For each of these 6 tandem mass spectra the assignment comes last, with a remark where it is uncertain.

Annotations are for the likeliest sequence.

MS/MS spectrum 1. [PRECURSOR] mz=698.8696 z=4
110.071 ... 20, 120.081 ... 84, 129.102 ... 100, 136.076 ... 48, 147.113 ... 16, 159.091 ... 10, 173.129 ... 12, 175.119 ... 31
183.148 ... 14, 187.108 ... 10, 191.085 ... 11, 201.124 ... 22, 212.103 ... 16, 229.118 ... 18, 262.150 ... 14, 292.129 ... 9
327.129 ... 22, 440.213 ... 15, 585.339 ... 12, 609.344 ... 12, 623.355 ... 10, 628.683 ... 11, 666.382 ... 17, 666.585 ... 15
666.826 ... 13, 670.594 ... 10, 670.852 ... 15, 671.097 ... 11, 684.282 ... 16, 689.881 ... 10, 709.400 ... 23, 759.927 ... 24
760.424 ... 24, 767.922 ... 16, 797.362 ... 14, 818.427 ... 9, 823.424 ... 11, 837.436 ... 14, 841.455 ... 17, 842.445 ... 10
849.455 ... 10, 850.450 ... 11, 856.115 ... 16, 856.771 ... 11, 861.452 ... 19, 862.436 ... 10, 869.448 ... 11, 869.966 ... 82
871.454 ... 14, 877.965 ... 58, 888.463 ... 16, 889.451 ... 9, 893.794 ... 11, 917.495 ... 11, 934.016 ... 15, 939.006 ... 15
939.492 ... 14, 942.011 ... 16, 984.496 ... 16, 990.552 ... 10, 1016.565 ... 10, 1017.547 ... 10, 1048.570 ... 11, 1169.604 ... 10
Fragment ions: 175.119 = y1 +R, 262.150 = y2 +S, 1017.547 = y8, 609.344 = y10^2+ +SL, 709.400 = y12^2+ +SL, 759.927 = y13^2+ +T, 841.455 = y14^2+ +Y, 869.966 = y15^2+ +G, 934.016 = y16^2+ +K, 990.552 = y17^2+ +L, 856.115 = y22^3+, 893.794 = y23^3+ +P[Oxidation], 888.463 = b16^2+, 861.452 = y15-NH3^2+, 120.081 = immonium F, 136.076 = immonium Y, 760.424 = y13^2+ 13C
Best candidate: LP[Oxidation]NDLEDLKGYTSLSLFLQRPNSR
Match confidence: unlikely, 35%
Not ruled out: something else (likely, 65%)

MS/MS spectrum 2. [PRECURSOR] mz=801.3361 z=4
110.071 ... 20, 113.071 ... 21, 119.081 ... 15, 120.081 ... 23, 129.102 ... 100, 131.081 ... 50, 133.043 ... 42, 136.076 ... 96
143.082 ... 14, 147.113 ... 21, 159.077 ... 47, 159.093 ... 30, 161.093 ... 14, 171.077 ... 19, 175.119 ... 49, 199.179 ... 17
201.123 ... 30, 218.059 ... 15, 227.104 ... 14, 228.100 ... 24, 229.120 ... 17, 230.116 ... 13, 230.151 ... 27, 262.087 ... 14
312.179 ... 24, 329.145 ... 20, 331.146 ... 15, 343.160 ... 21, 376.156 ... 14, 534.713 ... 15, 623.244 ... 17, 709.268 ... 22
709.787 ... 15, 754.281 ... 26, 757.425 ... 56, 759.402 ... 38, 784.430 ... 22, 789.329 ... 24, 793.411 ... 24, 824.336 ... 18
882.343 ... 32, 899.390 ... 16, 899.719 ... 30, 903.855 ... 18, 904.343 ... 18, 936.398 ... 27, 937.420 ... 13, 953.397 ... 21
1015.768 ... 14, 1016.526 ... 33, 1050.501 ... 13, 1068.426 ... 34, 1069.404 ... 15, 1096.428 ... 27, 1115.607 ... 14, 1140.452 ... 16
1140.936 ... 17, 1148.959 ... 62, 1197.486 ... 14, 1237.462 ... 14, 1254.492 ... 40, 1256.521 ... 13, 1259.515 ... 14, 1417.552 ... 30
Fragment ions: 147.113 = y1 +K, 1068.426 = y7, 1197.486 = y8 +E, 1254.492 = y9 +G, 1417.552 = y10 +Y, 903.855 = y13^2+ +C[Carbamidomethyl]TQ, 1148.959 = y17^2+, 899.390 = y21^3+, 159.077 = b2 +AS, 129.102 = y1-H2O, 1237.462 = y9-NH3, 1140.452 = y17-NH3^2+, 228.100 = b3-H2O, 329.145 = b4-H2O, 131.081 = a2, 133.043 = immonium C(cam), 136.076 = immonium Y, 159.093 = immonium W, 899.719 = y21^3+ 13C
Best candidate: ASSTC[Carbamidomethyl]GLTKPETYC[Carbamidomethyl]TQYGEWQMK[Formyl]C[Carbamidomethyl]C[Carbamidomethyl]K
Match confidence: unlikely, 25%
Not ruled out: something else (likely, 75%)

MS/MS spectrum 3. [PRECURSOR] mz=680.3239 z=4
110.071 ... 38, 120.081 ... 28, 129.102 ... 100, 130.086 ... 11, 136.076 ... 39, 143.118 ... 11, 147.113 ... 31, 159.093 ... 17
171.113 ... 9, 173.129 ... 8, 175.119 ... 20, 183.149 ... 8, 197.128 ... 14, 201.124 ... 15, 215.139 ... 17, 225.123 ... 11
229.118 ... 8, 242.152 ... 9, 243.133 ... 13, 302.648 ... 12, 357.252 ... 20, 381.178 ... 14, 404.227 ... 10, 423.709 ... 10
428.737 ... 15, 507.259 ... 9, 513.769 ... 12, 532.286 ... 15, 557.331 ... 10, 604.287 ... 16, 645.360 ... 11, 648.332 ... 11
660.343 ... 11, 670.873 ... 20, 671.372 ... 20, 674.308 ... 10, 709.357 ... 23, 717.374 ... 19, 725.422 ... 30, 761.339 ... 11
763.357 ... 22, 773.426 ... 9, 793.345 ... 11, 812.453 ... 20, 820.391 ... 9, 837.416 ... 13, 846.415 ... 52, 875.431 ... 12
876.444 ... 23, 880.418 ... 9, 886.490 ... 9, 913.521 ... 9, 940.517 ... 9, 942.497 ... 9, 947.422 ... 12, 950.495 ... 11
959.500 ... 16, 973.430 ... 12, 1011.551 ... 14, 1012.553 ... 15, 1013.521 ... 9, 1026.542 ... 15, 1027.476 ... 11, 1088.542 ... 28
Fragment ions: 175.119 = y1 +R, 404.227 = y4 +TAG, 532.286 = y5 +Q, 660.343 = y6 +Q, 773.426 = y7 +L, 959.500 = y8 +E[Carbamidomethyl], 1088.542 = y9 +E, 674.308 = b6, 761.339 = b7 +S, 381.178 = b7^2+, 947.422 = b8 +W, 973.430 = b15^2+, 136.076 = immonium Y, 159.093 = immonium W
Best candidate: SRTEAESWYQTKYEE[Carbamidomethyl]LQQTAGR
Match confidence: unlikely, 20%
Not ruled out: SRTEAESWYQTK[Carbamidomethyl]YEELQQTAGR (unlikely, 15%); something else (likely, 65%)

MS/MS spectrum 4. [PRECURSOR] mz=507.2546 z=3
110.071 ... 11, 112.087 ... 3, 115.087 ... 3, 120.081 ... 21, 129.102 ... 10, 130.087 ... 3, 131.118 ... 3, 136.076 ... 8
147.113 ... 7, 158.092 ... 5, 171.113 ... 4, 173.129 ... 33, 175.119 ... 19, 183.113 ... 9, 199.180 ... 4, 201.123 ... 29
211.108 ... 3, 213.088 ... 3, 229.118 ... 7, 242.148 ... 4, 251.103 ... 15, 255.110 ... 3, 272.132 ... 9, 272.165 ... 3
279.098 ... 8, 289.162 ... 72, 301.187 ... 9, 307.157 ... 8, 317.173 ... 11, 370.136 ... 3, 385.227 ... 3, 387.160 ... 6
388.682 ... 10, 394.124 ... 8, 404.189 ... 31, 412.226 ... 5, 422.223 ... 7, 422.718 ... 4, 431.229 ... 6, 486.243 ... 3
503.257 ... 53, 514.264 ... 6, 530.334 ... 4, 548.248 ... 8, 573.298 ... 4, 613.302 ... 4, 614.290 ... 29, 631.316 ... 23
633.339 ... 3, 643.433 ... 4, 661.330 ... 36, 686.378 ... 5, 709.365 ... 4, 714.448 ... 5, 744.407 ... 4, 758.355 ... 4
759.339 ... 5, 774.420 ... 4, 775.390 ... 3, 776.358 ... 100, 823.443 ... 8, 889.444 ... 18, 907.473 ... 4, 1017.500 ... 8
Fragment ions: 175.119 = y1 +R, 289.162 = y2 +N, 404.189 = y3 +D, 503.257 = y4 +V, 631.316 = y5 +Q, 744.407 = y6 +L, 229.118 = b2 +N[Deamidated]L, 514.264 = b4 +RE, 661.330 = b5 +F, 776.358 = b6 +D, 388.682 = b6^2+, 889.444 = b7 +L, 1017.500 = b8 +Q, 158.092 = y1-NH3, 387.160 = y3-NH3, 613.302 = y5-H2O, 614.290 = y5-NH3, 307.157 = y5-H2O^2+, 211.108 = b2-H2O, 201.123 = a2, 633.339 = a5, 242.148 = internal LQ, 548.248 = internal REFD, 112.087 = immonium R-NH3, 120.081 = immonium F
Best candidate: N[Deamidated]LREFDLQVDNR
Match confidence: confident, 98%

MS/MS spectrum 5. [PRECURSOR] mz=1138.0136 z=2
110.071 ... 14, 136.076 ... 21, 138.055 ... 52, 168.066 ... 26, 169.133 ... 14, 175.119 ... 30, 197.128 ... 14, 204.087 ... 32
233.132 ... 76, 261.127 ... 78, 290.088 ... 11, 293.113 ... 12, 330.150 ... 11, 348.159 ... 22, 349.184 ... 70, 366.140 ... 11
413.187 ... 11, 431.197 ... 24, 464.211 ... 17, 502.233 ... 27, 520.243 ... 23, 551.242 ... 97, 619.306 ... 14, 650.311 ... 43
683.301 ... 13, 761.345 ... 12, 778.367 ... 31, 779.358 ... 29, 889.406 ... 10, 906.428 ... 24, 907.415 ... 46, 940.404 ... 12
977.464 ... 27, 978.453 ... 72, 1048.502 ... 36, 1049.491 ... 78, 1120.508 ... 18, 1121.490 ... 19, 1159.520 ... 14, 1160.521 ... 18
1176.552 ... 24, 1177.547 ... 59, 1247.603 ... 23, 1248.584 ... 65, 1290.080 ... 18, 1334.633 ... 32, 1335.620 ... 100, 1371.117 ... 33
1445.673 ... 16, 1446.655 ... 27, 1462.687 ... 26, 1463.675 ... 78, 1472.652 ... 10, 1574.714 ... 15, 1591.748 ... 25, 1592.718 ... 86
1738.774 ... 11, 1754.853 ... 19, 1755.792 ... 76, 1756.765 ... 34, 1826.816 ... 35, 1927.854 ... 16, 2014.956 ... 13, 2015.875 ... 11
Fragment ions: 175.119 = y1 +R, 349.184 = y3 +SS, 464.211 = y4 +D, 551.242 = y5 +S, 650.311 = y6 +V, 778.367 = y7 +Q, 907.415 = y8 +Q[Deamidated], 978.453 = y9 +A, 1049.491 = y10 +A, 1177.547 = y11 +Q, 1248.584 = y12 +A, 1335.620 = y13 +S, 1463.675 = y14 +Q, 1592.718 = y15 +E, 1755.792 = y16 +Y, 1826.816 = y17 +A, 1927.854 = y18 +T, 261.127 = b2 +M[Oxidation]L, 348.159 = b3 +S, 520.243 = b5 +TA, 683.301 = b6 +Y, 940.404 = b8 +EQ, 761.345 = y7-NH3, 889.406 = y8-H2O, 1160.521 = y11-NH3, 1445.673 = y14-H2O, 1446.655 = y14-NH3, 1574.714 = y15-H2O, 197.128 = b2-CH4SO, 330.150 = b3-H2O, 431.197 = b4-H2O, 502.233 = b5-H2O, 619.306 = b6-CH4SO, 233.132 = a2, 293.113 = internal YE, 136.076 = immonium Y
Best candidate: M[Oxidation]LSTAYEQSAQAAQ[Deamidated]QVSDSSR
Match confidence: possible, 60%
Not ruled out: M[Oxidation]LSTAYEQSAQAAQQ[Deamidated]VSDSSR (unlikely, 25%); M[Oxidation]LSTAYEQSAQ[Deamidated]AAQQVSDSSR (unlikely, 10%)

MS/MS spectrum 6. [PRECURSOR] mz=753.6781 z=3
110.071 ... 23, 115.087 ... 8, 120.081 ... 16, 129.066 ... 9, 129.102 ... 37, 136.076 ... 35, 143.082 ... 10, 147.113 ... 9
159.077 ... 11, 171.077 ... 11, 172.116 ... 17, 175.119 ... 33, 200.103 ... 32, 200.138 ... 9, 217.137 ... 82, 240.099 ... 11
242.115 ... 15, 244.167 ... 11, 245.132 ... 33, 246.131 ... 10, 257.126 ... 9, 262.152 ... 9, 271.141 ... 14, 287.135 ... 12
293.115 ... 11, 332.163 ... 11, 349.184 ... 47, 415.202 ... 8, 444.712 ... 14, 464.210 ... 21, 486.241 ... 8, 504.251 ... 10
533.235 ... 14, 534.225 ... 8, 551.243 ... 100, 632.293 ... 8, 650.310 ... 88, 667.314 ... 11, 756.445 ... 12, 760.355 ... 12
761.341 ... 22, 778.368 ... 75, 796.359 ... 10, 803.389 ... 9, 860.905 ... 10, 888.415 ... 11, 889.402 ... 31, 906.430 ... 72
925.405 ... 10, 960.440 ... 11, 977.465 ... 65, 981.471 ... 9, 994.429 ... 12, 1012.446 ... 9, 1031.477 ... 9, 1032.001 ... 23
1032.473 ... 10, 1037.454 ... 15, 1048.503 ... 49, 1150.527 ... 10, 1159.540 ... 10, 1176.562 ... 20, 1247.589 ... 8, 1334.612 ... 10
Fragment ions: 175.119 = y1 +R, 262.152 = y2 +S, 349.184 = y3 +S, 464.210 = y4 +D, 551.243 = y5 +S, 650.310 = y6 +V, 778.368 = y7 +Q, 906.430 = y8 +Q, 977.465 = y9 +A, 1048.503 = y10 +A, 1176.562 = y11 +Q, 1247.589 = y12 +A, 245.132 = b2 +ML, 332.163 = b3 +S, 504.251 = b5 +TA, 667.314 = b6 +Y, 796.359 = b7 +E, 925.405 = b8 +Q[Deamidated], 533.235 = y5-H2O, 632.293 = y6-H2O, 760.355 = y7-H2O, 761.341 = y7-NH3, 888.415 = y8-H2O, 889.402 = y8-NH3, 444.712 = y8-H2O^2+, 960.440 = y9-NH3, 1031.477 = y10-NH3, 1159.540 = y11-NH3, 415.202 = b4-H2O, 486.241 = b5-H2O, 994.429 = b9-H2O, 217.137 = a2, 115.087 = internal AA-CO, 143.082 = internal AA, 159.077 = internal SA, 200.103 = internal AQ, 257.126 = internal QQ, 271.141 = internal AQA, 287.135 = internal SAQ, 293.115 = internal YE, 136.076 = immonium Y, 1032.473 = y10-NH3 13C
Best candidate: MLSTAYEQ[Deamidated]SAQAAQQVSDSSR
Match confidence: confident, 98%

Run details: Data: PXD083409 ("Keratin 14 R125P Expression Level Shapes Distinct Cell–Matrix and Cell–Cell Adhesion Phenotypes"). Sample organism: Homo sapiens. The sample: material: integrin adhesion complexes from keratinocytes; time: 72 h culture; extract: DTBP-crosslinked integrin adhesion complex isolation, in-gel trypsin digestion. Proteolysis was carried out with trypsin. The spectra were recorded on Q Exactive HF.